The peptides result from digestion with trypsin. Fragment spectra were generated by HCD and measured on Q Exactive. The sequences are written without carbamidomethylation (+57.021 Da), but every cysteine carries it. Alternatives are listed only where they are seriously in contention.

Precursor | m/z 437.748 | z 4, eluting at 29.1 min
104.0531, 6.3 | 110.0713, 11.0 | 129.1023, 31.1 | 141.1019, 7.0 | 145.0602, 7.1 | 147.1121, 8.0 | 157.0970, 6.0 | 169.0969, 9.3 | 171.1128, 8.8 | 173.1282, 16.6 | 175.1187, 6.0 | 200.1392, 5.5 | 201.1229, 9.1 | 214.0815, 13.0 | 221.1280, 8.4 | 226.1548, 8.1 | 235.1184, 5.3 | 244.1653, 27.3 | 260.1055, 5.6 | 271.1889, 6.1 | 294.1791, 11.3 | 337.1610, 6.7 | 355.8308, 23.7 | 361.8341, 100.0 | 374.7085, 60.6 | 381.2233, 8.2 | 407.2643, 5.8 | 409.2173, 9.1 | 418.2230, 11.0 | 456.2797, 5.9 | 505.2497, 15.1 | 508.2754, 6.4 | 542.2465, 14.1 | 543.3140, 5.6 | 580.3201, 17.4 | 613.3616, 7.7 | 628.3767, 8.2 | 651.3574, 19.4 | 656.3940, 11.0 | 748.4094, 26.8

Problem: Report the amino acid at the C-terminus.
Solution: Lysine, i.e. K.

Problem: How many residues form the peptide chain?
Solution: The peptide is 17 residues long.

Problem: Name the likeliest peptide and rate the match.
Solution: LKVDLSLGSSPAAQHPK - 0.99

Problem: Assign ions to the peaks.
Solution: H immonium (110.0713); y1-H2O (129.1023); y1 (147.1121); y2-H2O (226.1548); y2 (244.1653); internal AQH (337.1610); y7++ (374.7085); y3 (381.2233); y8-H2O++ (409.2173); y8++ (418.2230); b4 (456.2797); internal PAAQH (505.2497); y5 (580.3201); y6 (651.3574); b6 (656.3940); y7 (748.4094)

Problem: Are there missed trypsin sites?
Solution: 1; cleavage was missed after K2.